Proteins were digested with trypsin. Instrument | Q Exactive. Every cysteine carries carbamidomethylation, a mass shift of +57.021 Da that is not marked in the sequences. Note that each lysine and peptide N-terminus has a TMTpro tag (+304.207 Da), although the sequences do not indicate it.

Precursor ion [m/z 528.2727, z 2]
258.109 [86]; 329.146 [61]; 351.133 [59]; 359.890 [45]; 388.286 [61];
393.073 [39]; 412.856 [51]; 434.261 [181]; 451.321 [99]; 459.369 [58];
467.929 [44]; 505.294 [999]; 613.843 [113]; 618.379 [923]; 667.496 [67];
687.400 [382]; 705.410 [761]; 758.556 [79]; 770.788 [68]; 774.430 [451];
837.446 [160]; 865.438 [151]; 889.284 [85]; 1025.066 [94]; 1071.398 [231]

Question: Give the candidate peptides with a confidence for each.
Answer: EALSCTA
Probability: 0.95

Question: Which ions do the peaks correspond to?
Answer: {"351.133": "y3", "434.261": "b1", "505.294": "b2", "618.379": "b3", "687.400": "b4-H2O", "705.410": "b4", "837.446": "a5", "865.438": "b5"}

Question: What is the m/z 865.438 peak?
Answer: m/z 865.438: b5, the first 5 residues (EALSC), charge 1+.